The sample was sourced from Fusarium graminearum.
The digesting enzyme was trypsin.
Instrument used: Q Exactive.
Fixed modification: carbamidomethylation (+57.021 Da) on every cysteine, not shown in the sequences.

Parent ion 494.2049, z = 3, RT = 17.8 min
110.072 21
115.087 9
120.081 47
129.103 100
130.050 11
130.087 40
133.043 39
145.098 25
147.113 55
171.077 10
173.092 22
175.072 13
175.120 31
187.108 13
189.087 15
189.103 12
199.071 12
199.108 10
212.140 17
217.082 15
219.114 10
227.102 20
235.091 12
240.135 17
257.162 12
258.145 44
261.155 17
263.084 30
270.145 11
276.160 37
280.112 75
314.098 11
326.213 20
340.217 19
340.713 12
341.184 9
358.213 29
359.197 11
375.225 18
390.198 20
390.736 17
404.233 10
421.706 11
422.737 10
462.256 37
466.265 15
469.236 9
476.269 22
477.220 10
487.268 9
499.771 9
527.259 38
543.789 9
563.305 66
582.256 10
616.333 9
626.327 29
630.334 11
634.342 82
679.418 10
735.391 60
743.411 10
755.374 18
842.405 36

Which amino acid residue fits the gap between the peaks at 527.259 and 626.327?
Difference 99.068, in line with valine (V) (residue mass 99.068).

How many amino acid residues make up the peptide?
Its length is 13 residues.

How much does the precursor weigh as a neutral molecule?
A neutral mass of 1479.593 Da follows from (m/z − 1.00728) × 3.

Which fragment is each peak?
110.07 = imm H, 120.08 = imm F, 129.10 = y1-H2O+, 130.09 = y1-NH3+, 133.04 = a1+, 147.11 = y1+, 187.11 = y2-NH3+, 261.16 = y3+, 280.11 = a2+, 390.20 = y4+, 421.71 = y8++, 477.22 = y9-H2O++, 527.26 = y5+, 626.33 = y6+, 755.37 = y7+, 842.41 = y8+

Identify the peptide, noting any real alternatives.
#1 CFDSESEVHEGGK: 0.99
Probably mixed in: M[Oxidation]KKPELTATSVEK (3+, m/z 493.27): 375.23 = y3+, 404.23 = b3+, 462.26 = y4+, 563.31 = y5+, 630.33 = b5+, 634.34 = y6+, 735.39 = y7+, 743.41 = b6+